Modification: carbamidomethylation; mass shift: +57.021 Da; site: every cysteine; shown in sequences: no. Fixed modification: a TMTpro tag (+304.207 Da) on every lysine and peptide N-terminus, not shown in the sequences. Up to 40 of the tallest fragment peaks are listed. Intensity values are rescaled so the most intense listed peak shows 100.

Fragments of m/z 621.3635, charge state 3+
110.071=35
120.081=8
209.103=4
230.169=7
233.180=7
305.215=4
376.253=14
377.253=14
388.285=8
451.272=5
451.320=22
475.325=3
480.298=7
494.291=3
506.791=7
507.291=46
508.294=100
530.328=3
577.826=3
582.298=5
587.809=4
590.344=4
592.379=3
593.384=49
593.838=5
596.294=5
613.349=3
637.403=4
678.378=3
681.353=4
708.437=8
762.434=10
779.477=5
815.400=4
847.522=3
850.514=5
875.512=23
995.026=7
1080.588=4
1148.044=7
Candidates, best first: {"LGDTALHAAAWK": 0.99}
Formula: C73[13C]14H138N18[15N]4O22 | Backbone bonds with an ion: 9 of 11 | Residues the ladder does not order: L1-G2, T4-A5
Ion assignments:
- 110.071: imm(H)
- 305.215: whole tag
- 451.320: y1
- 475.325: b2
- 494.291: y6^2
- 506.791: b7^2
- 577.826: b9^2
- 590.344: b3
- 613.349: b10^2
- 637.403: y2
- 708.437: y3
- 762.434: b5
- 779.477: y4
- 847.522: a6
- 850.514: y5
- 875.512: b6

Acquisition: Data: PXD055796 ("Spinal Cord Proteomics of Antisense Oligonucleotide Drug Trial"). The analysed material came from Homo sapiens. The sample: run type: fraction series; material: spinal cord tissue; extract: high-pH reversed-phase peptide fraction; fraction: 23. The digesting enzyme was trypsin. The mass spectrometer used was Orbitrap Astral, with HCD as the fragmentation method.